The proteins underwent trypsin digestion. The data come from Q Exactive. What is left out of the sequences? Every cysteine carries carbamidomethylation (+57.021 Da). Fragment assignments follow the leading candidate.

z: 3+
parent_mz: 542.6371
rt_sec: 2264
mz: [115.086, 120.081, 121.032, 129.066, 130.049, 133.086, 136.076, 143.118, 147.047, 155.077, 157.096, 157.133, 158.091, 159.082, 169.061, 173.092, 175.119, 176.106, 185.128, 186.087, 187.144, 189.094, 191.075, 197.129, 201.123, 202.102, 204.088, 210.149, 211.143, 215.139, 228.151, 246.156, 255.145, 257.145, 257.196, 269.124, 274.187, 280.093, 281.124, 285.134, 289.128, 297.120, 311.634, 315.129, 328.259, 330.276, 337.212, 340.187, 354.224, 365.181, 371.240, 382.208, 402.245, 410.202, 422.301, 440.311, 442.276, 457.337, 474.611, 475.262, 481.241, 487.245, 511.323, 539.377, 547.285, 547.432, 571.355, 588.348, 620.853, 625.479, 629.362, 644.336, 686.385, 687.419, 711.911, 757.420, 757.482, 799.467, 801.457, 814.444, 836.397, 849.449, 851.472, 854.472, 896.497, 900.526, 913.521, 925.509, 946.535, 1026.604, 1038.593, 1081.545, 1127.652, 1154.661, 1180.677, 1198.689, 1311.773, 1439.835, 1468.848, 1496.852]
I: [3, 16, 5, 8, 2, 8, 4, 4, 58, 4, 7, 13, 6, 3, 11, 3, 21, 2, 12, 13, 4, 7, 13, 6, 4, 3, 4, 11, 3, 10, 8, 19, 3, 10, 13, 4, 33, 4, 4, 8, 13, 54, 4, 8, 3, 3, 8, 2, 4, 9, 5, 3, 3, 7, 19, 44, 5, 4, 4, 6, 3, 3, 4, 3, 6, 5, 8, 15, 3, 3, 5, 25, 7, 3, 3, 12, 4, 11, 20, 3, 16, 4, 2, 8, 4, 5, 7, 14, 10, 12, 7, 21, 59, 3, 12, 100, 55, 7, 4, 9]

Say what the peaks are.
y1-NH3 (158.091), b2-H2O (169.061), int. AT (173.092), y1 (175.119), int. GQ (186.087), int. TL-CO (187.144), int. TL-H2O (197.129), int. LP (211.143), int. TL (215.139), y2 (274.187), b3-H2O (297.120), b3 (315.129), int. TLR (371.240), b4-H2O (410.202), int. ATLR (442.276), b5-H2O (481.241), y5 (547.285), y6 (644.336), y13-NH3++ (711.911), y7 (757.420), b8-H2O (851.472), y8-NH3 (896.497), y8 (913.521), y9 (1026.604), y10 (1127.652), y11-H2O (1180.677), y11 (1198.689), y12 (1311.773), y13 (1439.835), y14 (1496.852)

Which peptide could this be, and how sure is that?
1. EGQLATLRLPSGEVR (confidence 99%)
Probable co-eluting peptide: ALVNVIVNSR (2+), giving b2 (185.128), y4 (475.262), y5 (588.348), y7 (801.457), y8 (900.526)